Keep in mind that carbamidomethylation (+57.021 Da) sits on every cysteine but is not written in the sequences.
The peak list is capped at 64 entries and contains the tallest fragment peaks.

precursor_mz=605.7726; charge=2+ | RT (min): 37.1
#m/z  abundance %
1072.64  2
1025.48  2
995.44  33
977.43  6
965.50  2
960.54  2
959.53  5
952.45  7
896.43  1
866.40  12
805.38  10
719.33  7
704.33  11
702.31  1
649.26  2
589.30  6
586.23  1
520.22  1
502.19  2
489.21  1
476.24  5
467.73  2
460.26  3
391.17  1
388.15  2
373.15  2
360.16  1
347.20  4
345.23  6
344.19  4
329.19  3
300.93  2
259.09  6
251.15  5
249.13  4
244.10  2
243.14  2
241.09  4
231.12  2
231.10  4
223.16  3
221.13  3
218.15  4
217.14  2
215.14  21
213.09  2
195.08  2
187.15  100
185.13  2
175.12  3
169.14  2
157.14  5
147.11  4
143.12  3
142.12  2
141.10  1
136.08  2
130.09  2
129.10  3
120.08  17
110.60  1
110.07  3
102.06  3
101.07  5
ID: EEFTDEDGIR [high]
Molecular formula: C50H75N13O22
Precursor mass error: +12.9 ppm
Backbone bonds with an ion: 7 of 9
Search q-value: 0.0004
Marked peaks: 120.08 -> F immonium, 704.33 -> y6, 805.38 -> y7, 952.45 -> y8, 345.23 -> y3, 259.09 -> b2, 589.30 -> y5, 241.09 -> b2-H2O, 231.10 -> a2, 460.26 -> y4, 175.12 -> y1, 102.06 -> a1, 388.15 -> b3-H2O, 467.73 -> y8-H2O²⁺, 489.21 -> b4-H2O

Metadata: The sample: material: bacterial cells; medium: meat simulation medium; time: exponential growth phase. Peptides were generated by digestion with trypsin. Spectra were recorded on Q Exactive HF-X using HCD fragmentation.